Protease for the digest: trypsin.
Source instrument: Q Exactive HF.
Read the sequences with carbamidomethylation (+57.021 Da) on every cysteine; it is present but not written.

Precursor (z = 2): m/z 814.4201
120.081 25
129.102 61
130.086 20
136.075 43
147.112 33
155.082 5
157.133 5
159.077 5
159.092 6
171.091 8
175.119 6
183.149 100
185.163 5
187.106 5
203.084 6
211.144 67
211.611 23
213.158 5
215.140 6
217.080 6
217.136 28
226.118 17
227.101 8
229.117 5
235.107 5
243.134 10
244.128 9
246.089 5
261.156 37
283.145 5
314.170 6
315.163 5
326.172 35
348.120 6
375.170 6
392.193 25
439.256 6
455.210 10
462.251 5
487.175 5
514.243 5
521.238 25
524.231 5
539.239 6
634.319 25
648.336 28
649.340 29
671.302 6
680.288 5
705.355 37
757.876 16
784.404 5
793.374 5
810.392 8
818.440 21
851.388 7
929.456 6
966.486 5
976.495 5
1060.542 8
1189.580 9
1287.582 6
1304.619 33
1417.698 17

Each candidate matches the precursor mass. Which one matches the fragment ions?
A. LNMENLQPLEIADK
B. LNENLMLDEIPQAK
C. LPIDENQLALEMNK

C, LPIDENQLALEMNK. The counts of b and y ions that match are 2 for A, 2 for B and 15 for C.

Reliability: confident, 99%
Fragment assignments: 147.112 = y1+; 261.156 = y2+; 392.193 = y3+; 521.238 = y4+; 634.319 = y5+; 705.355 = y6+; 818.440 = y7+; 1060.542 = y9+; 1189.580 = y10+; 1304.619 = y11+; 1417.698 = y12+; 757.876 = y13++; 211.144 = b2+; 439.256 = b4+; 810.392 = b7+; 129.102 = y1-H2O+; 130.086 = y1-NH3+; 244.128 = y2-NH3+; 375.170 = y3-NH3+; 1287.582 = y11-NH3+; 793.374 = b7-NH3+; 976.495 = b9-H2O+; 183.149 = a2+; 215.140 = internal-LE-CO; 229.117 = internal-ID; 243.134 = internal-LE; 246.089 = internal-MN; 314.170 = internal-ALE; 326.172 = internal-PID; 455.210 = internal-PIDE; 487.175 = internal-DENQ